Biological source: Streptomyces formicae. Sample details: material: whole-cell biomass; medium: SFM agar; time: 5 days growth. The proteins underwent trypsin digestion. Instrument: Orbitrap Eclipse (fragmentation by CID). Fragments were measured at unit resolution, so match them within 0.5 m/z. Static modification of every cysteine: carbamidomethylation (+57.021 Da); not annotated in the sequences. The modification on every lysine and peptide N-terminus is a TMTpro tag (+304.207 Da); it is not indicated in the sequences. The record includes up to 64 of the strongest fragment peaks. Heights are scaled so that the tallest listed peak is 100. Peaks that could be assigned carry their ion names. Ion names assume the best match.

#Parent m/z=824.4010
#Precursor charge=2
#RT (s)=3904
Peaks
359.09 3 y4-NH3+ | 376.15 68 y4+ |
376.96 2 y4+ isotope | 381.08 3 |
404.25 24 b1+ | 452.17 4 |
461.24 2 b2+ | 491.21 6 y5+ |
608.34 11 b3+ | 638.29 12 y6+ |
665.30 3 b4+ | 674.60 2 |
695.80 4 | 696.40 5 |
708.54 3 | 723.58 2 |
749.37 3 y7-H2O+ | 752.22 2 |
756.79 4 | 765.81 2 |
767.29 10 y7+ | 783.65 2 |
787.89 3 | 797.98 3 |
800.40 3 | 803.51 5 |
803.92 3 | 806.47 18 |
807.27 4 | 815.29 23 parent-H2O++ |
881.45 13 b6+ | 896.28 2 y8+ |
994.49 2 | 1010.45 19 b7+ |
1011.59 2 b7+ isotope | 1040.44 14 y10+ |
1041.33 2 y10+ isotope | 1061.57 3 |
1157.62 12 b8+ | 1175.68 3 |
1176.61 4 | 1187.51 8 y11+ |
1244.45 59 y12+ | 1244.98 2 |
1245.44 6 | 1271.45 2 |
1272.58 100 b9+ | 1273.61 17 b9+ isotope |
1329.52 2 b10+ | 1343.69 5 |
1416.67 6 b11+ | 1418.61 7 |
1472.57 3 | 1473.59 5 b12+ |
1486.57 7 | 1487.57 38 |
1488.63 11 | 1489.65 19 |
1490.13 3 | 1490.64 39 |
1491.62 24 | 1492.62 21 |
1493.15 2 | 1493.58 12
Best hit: VGFGSEEFDGSGR
Confidence: 0.99
Not ruled out: n/a
Chemical formula: C65[13C]7H107N17[15N]2O25 | Calculated monoisotopic mass: 1646.7861 Da | Precursor mass error: +0.8 ppm | Explained intensity: 60% | Backbone bonds with an ion: 12 of 12 | Protein: Exodeoxyribonuclease III (KY5_3375c, A0A291QA82) | Position in protein: 82-94 | Organism: Streptomyces formicae | Precursor neutral mass: 1646.787 Da